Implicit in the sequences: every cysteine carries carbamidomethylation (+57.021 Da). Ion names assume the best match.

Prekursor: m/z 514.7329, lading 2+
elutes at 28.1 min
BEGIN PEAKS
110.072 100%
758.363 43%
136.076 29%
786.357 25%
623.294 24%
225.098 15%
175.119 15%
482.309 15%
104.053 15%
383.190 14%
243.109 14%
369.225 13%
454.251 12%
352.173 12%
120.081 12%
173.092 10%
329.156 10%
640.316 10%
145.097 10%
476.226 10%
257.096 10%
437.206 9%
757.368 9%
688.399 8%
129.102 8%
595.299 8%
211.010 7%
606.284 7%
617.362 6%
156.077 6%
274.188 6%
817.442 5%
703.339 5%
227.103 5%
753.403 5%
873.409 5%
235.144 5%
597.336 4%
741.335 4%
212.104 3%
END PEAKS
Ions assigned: 243.11 y2, 329.16 b3, 476.23 b4, 623.29 b5, 786.36 b6, 225.10 y2-18, 595.30 a5, 758.36 a6, 110.07 immonium H, 120.08 immonium F, 136.08 immonium Y
Likeliest peptide: RGDFFYHS
ID confidence: 95%
Next best: -
PTMs: none | Elemental formula: C48H61N13O13 | Monoisotopic mass: 1027.4512 Da | Backbone bonds with an ion: 4 of 7 | From protein: Transmembrane protein 43 (TMEM43, Q9BTV4) | Protein positions: 221-228 | Species: Homo sapiens | Precursor neutral mass: 1027.451 Da | Peptide ends: one end was not made by the enzyme | Stretches of unproven order: R1-D3, H7-S8

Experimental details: Organism: Homo sapiens. The peptides result from digestion with trypsin. Spectra were acquired by HCD fragmentation; the instrument was Q Exactive HF.